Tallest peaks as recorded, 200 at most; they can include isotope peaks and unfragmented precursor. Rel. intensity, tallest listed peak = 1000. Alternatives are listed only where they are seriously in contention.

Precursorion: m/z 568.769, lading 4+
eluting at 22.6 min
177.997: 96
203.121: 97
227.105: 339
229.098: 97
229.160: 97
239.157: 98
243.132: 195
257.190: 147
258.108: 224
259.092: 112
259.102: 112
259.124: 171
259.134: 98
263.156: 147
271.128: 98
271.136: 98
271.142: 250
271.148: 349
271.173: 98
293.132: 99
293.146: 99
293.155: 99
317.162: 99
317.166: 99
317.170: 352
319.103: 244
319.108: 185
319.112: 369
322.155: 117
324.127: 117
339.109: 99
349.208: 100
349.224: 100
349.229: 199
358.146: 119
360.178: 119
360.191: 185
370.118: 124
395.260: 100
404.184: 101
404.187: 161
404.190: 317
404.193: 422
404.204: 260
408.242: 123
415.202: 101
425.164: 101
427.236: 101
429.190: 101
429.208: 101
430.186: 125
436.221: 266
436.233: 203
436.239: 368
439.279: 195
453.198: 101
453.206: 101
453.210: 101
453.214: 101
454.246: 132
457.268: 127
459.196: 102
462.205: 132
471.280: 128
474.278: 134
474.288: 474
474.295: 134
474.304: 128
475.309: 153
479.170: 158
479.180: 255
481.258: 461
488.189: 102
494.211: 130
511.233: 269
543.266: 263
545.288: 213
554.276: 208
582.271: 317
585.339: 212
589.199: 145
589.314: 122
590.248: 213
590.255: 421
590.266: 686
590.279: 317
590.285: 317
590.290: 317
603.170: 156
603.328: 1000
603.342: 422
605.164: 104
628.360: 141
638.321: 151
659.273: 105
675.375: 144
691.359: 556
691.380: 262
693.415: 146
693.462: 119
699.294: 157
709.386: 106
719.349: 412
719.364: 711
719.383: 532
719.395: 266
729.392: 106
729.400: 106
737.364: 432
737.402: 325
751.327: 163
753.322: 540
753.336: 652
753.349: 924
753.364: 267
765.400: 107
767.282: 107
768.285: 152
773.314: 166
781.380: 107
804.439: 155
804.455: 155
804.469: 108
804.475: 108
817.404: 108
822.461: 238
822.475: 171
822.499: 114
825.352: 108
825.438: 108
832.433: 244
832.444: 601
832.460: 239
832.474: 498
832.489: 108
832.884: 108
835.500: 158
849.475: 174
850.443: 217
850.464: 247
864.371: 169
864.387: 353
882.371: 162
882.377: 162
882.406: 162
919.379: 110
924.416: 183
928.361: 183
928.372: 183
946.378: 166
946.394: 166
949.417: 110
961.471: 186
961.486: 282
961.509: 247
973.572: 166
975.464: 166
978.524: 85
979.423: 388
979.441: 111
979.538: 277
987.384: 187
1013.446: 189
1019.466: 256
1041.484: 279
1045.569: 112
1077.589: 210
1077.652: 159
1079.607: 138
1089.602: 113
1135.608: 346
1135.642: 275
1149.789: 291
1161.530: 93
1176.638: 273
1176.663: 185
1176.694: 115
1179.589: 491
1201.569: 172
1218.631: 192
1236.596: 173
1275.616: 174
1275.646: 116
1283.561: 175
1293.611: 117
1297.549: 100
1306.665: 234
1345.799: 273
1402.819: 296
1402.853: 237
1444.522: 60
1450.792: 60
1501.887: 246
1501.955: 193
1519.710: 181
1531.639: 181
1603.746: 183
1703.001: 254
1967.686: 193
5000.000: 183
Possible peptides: {"EPRAPWIEQEGPEYWDRN": "very high, 99%"}
Modified residues: none; Formula: C102H142N28O32; Theoretical neutral mass: 2271.0345 Da; Share of listed intensity explained: 21%; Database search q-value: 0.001; Observed mass: 2271.047 Da
Peak assignments: b2 227.105; y2-H2O 271.148; b6-H2O++ 360.191; y3 404.190; int. WIE 429.208; b4-H2O 436.233; b4 454.246; b8-H2O++ 481.258; b9-H2O++ 545.288; b9++ 554.276; y4 590.266; b11-H2O++ 638.321; b6-H2O 719.364; b6 737.364; b13-H2O++ 751.327; y5 753.336; a7 822.461; b7-H2O 832.444; b14-H2O++ 832.884; b7 850.464; y6-H2O 864.371; y6 882.371; b8-H2O 961.486; y7 979.423; b8 979.538; b10-H2O 1218.631; b10 1236.596; b11-H2O 1275.616; b11 1293.611; b13 1519.710

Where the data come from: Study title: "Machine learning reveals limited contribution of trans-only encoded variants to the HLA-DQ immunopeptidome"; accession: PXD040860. Derived from Homo sapiens. Sample conditions: run type: fraction series; strain: IHW09023; material: HLA-homozygous B lymphoblastoid cells; medium: RPMI with 15% fetal bovine serum and sodium pyruvate; extract: HLA-DQ-bound peptides (SPVL3 antibody affinity eluate); fraction: RP-HPLC fraction 22. No enzymatic digestion preceded the measurement of these peptides. Spectra from TripleTOF 5600.